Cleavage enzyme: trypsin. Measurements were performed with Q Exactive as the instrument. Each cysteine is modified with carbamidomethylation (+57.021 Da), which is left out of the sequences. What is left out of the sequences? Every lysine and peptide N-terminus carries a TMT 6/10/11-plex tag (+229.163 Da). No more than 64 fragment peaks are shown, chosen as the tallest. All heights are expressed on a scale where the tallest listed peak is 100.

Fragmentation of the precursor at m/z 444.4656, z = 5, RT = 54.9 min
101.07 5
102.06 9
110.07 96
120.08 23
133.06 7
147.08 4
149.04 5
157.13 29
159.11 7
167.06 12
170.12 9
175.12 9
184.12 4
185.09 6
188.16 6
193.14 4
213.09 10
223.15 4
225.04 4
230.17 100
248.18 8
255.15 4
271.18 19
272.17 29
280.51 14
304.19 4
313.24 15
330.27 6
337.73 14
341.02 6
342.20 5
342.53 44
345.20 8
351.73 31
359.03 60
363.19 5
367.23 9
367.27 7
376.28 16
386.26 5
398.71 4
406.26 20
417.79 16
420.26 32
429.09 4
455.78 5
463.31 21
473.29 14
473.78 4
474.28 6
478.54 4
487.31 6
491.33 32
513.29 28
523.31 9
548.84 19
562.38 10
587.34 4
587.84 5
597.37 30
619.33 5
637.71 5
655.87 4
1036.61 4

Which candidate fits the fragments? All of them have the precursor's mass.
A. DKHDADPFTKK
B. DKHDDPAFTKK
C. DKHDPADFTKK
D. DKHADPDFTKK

The answer is D. Matches (b and y ions) = 12 for A, 9 for B, 10 for C and 15 for D.

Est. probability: 99%
Ion assignments: 110.07 imm(H), 120.08 imm(F), 185.09 DP-CO internal, 213.09 DP internal, 230.17 whole tag, 280.51 b_3(3+), 304.19 b_4(3+), 342.53 b_5(3+), 345.20 b_1, 351.73 b_2(2+), 367.27 y_2(2+), 376.28 y_1, 417.79 y_3(2+), 420.26 b_3(2+), 455.78 b_4(2+), 491.33 y_4(2+), 513.29 b_5(2+), 548.84 y_5(2+), 597.37 y_6(2+), 619.33 b_7(2+)